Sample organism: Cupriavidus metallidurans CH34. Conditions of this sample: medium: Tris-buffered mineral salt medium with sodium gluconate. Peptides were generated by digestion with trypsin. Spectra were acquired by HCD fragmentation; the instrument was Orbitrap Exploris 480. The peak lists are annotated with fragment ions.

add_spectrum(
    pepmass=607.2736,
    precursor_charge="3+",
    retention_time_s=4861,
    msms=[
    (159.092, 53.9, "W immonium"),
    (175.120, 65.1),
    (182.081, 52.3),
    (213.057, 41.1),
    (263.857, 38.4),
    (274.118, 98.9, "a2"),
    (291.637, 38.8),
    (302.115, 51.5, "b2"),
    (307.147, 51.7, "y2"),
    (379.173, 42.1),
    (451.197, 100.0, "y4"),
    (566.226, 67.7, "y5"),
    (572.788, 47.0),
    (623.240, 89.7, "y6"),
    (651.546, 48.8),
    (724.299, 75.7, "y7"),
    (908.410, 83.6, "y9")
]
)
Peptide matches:
1) DWM[Oxidation]LNHVALTGN[Deamidated]GSC[Carbamidomethyl]K (80%)
2) DWMLNH[Oxidation]VALTGN[Deamidated]GSC[Carbamidomethyl]K (5%)
The doubt is over which residue is modified.